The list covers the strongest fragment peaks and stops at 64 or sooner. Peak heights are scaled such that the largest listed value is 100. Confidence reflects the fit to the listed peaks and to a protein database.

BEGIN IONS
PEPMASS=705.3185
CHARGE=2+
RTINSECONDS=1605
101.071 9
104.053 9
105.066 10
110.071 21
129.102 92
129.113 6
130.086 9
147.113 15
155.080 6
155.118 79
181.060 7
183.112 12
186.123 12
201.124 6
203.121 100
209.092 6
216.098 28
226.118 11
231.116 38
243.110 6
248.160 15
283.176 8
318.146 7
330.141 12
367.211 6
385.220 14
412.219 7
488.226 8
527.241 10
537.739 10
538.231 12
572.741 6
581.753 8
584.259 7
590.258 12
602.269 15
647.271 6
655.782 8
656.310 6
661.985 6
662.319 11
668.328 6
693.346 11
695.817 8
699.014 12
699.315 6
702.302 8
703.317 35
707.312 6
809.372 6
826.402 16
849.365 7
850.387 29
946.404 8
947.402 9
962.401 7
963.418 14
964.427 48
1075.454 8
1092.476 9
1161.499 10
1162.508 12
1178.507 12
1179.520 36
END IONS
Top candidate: VMSQNFTNCHTK
Estimated confidence: 99%
Calculated monoisotopic mass: 1408.6228 Da | Mass error: -0.2 ppm | Explained intensity: 68% | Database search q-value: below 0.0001 | Organism: Mus musculus | Precursor neutral mass: 1408.622 Da
Explained peaks:
147.113	y(1) +K
248.160	y(2) +T
385.220	y(3) +H
488.226	y(4) +C
602.269	y(5) +N
703.317	y(6) +T
850.387	y(7) +F
964.427	y(8) +N
1092.476	y(9) +Q
1179.520	y(10) +S
590.258	y(10)²⁺
655.782	y(11)²⁺ +M
231.116	b(2) +VM
318.146	b(3) +S
707.312	b(6) +QNF
129.102	y(1)-H2O
130.086	y(1)-NH3
367.211	y(3)-H2O
584.259	y(5)-H2O
946.404	y(8)-H2O
947.402	y(8)-NH3
1075.454	y(9)-NH3
537.739	y(9)-H2O²⁺
538.231	y(9)-NH3²⁺
1161.499	y(10)-H2O
647.271	y(11)-NH3²⁺
572.741	b(10)-H2O²⁺
203.121	a(2)
216.098	int SQ
243.110	int QN
330.141	int SQN
101.071	immonium Q
104.053	immonium M
110.071	immonium H
1162.508	y(10)-H2O 13C

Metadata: The sample under study is from Mus musculus. Cleavage enzyme: trypsin. MS/MS on Q Exactive HF-X, fragmentation by HCD.